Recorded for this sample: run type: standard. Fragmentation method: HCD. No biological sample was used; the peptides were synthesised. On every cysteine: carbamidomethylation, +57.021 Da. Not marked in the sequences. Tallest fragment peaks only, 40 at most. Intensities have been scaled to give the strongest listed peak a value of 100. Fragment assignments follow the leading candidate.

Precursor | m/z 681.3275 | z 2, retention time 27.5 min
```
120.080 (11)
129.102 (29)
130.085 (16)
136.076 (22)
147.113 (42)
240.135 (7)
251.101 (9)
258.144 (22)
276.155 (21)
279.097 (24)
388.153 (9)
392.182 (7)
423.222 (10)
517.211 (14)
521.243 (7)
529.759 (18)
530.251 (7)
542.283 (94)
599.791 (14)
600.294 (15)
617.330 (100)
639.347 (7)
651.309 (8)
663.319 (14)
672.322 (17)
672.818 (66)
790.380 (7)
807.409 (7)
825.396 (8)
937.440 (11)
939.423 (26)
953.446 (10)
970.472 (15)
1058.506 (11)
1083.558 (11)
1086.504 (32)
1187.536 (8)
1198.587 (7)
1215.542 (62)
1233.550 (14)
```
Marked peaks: 542.283 -> y8²⁺, 672.818 -> precursor-NH3²⁺, 1215.542 -> b9, 147.113 -> y1, 1086.504 -> b8, 129.102 -> y1-H2O, 939.423 -> b7, 279.097 -> b2, 136.076 -> immonium Y, 258.144 -> y2-H2O, 276.155 -> y2, 672.322 -> precursor-H2O²⁺, 130.085 -> y1-NH3, 970.472 -> y7, 600.294 -> y9²⁺ iso1, 599.791 -> y9²⁺, 1083.558 -> y8, 120.080 -> immonium F, 1058.506 -> a8, 953.446 -> y7-NH3, 423.222 -> y3, 251.101 -> a2, 651.309 -> y5, 825.396 -> b6, 790.380 -> y6-NH3, 1198.587 -> y9, 392.182 -> b3, 807.409 -> y6
What it could be:
* YDIYRNNFEK (0.99)
Modified residues: none | Calculated monoisotopic mass: 1360.6412 Da | Matched intensity: 74% | Bonds covered: 9 of 9